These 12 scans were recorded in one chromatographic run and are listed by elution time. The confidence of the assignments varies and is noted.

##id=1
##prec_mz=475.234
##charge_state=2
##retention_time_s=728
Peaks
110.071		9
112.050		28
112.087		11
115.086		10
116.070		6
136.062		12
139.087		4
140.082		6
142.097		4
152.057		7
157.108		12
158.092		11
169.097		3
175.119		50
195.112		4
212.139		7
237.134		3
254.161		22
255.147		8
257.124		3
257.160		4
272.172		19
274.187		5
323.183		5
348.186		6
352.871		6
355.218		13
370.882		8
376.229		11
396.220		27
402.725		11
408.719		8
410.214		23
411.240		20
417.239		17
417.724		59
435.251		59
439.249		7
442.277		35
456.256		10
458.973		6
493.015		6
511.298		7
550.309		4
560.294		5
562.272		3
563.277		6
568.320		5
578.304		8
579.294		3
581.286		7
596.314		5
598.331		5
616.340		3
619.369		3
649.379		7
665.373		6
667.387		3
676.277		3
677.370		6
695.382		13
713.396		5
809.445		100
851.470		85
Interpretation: (+42.01)-AS(+79.97)RAAPVR (50%)
Interpreted peaks: y1 (175.119), y2 (274.187), y4 (442.277), y5 2+ (257.160), b6 (676.277), y1-H2O (157.108), y1-NH3 (158.092), b4-H3PO4 (410.214), b6-H3PO4 (578.304), b7-H3PO4 (677.370), imm R-NH3 (112.087)

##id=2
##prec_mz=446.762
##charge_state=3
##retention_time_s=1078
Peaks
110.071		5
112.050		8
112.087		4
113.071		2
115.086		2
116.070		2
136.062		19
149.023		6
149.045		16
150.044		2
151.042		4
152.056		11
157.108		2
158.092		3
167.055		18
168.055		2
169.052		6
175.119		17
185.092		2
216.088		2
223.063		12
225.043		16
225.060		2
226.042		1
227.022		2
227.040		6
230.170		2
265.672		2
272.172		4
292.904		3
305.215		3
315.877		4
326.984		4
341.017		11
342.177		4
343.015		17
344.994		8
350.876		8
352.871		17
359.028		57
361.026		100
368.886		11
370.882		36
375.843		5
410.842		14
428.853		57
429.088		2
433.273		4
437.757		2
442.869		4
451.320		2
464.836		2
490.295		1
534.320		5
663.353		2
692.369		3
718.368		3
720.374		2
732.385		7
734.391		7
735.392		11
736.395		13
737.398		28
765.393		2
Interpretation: unknown

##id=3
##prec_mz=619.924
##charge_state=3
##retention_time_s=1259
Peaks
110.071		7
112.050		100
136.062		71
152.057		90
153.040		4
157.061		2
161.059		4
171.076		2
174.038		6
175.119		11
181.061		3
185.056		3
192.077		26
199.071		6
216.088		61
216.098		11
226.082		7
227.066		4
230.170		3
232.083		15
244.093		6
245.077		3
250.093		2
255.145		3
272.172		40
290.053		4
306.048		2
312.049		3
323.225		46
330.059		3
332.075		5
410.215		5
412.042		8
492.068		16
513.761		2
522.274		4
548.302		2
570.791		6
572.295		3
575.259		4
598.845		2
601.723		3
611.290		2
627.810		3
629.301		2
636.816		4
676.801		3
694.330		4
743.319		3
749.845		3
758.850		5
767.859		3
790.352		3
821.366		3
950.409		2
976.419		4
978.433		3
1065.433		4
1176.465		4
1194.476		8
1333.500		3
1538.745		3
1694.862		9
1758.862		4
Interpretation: none found

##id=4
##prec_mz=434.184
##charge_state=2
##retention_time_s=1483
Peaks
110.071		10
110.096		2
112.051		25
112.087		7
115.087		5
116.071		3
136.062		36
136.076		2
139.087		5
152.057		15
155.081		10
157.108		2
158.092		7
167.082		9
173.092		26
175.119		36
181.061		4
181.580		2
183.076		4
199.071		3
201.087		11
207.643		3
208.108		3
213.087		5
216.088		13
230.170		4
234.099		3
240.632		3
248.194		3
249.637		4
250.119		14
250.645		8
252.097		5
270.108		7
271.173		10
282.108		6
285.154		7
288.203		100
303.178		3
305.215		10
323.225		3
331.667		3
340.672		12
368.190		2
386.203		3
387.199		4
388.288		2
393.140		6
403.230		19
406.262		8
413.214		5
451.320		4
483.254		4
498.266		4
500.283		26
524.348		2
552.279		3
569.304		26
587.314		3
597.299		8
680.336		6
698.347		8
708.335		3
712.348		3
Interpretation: no peptide assigned

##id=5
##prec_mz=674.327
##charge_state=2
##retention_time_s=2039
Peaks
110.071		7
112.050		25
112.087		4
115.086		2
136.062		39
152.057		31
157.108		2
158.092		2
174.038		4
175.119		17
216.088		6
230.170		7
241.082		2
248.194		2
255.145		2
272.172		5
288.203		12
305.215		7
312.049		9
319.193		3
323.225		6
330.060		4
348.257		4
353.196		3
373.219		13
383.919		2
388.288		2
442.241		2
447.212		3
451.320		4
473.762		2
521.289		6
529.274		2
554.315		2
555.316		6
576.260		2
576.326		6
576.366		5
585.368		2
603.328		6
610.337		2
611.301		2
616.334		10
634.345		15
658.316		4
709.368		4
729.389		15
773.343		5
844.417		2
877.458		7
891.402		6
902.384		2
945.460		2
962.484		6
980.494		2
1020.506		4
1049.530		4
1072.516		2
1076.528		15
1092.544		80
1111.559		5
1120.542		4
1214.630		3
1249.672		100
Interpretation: (+304.21)-TDSTVS(+79.97)PTR (85%)
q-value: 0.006
From protein: Zinc finger protein 646 (Zfp646, Q6NV66)
Location: 596-604
Order taken from the database: T1-D2, S3-T4, V5-S6, P7-T8
Interpreted peaks: y1 (175.119), y3 (373.219), b2 (521.289), b4 (709.368), y1-H2O (157.108), y1-NH3 (158.092), y4-H3PO4 (442.241), y7-H3PO4 (729.389), y8-H3PO4 (844.417), b6-H3PO4 (877.458), imm R-NH3 (112.087), whole tag (305.215)

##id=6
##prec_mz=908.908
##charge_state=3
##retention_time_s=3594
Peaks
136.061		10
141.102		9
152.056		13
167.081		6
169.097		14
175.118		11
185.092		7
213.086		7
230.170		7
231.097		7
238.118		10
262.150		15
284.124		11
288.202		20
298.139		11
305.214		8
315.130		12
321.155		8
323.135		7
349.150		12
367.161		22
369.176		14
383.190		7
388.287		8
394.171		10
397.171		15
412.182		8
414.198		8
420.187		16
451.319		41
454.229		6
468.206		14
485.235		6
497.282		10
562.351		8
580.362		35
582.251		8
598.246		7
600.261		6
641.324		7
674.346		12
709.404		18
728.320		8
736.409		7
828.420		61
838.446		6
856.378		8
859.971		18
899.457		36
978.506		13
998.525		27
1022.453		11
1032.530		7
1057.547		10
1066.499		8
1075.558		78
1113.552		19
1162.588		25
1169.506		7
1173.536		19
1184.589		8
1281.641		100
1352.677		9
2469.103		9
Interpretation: not identified

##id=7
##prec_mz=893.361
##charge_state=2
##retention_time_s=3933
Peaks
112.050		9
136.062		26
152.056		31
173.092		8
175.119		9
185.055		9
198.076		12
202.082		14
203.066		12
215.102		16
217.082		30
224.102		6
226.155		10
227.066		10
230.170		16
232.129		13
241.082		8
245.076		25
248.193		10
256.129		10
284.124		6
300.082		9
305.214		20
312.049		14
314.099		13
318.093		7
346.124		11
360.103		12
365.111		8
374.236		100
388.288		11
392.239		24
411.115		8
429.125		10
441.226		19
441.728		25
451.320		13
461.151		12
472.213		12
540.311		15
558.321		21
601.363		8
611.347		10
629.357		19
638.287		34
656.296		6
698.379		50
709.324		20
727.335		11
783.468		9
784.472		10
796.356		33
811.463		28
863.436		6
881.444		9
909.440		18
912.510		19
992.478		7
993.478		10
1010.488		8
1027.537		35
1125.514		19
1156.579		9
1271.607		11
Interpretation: no peptide assigned

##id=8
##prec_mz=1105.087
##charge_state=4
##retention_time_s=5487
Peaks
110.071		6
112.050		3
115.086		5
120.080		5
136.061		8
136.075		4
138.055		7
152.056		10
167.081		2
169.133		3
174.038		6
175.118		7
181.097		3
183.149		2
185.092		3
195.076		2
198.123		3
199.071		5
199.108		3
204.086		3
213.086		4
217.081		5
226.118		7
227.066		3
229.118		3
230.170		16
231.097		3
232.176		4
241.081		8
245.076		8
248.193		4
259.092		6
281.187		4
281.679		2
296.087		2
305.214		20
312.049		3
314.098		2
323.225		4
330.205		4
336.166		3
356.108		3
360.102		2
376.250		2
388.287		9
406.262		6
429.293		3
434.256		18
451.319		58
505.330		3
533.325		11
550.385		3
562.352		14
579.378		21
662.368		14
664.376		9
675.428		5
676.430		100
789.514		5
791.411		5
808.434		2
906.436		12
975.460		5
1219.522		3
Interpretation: no confident match

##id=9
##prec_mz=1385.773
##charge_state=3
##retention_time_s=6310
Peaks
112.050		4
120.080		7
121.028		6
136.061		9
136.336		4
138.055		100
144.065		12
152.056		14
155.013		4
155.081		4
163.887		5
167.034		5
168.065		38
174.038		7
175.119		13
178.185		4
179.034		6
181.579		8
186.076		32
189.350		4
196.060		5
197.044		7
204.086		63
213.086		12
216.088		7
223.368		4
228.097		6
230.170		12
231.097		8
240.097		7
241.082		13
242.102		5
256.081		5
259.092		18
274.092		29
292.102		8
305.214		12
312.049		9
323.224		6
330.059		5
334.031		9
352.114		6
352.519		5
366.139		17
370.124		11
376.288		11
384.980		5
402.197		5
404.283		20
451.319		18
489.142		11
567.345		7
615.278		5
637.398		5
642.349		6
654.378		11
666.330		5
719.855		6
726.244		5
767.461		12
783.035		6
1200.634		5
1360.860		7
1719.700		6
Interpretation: no peptide assigned

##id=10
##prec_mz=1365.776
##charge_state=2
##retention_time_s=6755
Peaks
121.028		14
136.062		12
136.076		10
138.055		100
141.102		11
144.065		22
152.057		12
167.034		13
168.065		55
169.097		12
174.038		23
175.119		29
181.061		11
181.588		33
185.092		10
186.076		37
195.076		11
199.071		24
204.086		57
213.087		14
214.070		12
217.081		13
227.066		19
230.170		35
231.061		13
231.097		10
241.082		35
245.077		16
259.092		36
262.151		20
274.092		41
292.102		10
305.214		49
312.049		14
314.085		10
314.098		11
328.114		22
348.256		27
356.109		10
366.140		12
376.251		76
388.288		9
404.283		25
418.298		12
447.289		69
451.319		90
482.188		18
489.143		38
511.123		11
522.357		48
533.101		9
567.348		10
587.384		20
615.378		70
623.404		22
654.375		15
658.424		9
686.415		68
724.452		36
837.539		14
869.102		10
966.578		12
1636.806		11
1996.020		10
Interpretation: unknown

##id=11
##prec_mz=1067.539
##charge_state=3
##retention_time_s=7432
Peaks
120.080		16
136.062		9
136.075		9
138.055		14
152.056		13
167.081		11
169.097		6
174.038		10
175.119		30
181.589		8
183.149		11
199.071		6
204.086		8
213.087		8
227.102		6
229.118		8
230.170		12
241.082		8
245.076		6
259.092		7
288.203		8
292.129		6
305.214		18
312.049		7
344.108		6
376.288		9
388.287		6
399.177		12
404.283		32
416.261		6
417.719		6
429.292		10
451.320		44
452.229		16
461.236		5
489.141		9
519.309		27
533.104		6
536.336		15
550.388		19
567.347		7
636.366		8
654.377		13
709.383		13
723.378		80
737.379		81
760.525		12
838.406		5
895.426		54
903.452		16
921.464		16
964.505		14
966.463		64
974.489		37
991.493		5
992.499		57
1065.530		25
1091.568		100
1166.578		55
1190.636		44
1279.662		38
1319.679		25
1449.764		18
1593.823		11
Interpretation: unidentified

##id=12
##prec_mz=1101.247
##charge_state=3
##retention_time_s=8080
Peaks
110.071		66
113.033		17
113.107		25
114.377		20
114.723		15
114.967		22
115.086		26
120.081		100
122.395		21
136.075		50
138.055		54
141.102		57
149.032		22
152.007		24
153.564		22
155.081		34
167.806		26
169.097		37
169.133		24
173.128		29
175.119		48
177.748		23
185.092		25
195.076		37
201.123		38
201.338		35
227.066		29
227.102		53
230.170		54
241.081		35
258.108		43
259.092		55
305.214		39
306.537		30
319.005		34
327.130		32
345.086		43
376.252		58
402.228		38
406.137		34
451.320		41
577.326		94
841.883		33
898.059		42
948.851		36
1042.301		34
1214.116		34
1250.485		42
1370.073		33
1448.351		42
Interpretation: unknown

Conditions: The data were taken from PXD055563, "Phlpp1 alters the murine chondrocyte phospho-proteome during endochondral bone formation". The sample was prepared from Mus musculus. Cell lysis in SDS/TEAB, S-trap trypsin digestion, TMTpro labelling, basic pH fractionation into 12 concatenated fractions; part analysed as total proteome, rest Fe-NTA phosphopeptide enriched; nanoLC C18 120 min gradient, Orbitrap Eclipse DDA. Sample conditions: material: chondrocytes; extract: phosphopeptide enriched (Fe-NTA); fraction: 06. Proteins were cut into peptides with trypsin.